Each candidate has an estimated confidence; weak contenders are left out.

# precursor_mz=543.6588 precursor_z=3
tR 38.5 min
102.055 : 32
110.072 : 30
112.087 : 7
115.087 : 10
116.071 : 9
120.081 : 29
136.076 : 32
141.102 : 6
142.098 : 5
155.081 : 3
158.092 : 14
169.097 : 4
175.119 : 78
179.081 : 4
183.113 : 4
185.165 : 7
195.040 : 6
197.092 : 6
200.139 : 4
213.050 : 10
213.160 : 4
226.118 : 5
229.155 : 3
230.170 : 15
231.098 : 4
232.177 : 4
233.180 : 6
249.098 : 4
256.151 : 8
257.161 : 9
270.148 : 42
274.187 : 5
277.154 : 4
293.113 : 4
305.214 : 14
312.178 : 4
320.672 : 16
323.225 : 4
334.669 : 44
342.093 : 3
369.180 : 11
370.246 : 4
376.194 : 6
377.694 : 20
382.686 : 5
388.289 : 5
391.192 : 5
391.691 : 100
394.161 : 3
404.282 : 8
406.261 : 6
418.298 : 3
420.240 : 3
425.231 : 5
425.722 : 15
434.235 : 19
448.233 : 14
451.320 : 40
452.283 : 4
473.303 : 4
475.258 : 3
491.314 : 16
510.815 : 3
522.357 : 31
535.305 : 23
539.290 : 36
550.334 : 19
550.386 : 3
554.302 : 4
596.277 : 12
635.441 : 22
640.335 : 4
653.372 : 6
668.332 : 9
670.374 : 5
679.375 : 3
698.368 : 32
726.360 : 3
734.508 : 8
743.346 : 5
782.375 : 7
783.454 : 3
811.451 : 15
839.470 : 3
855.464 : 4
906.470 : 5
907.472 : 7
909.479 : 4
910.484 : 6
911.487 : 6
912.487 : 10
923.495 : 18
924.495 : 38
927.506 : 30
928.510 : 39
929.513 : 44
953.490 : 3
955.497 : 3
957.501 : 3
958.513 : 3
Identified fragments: y1 at 451.32, y2 at 522.36, y3 at 635.44, y4 at 734.51, b2 at 539.29, b2++ at 270.15, b3 at 668.33, b3++ at 334.67, b4 at 782.38, b4++ at 391.69, b5++ at 448.23, b4-H2O++ at 382.69, a3 at 640.34, Imm-E at 102.06, Imm-H at 110.07, cleaved tag at 305.21
What it could be: {"[+304.2071]-D[-18.0106]HENIVIAK[+304.2071]": 0.75}

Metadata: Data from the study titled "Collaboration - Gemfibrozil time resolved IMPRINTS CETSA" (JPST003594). Sample species: Homo sapiens. The digesting enzyme was trypsin. Instrument and fragmentation method: Q Exactive, HCD.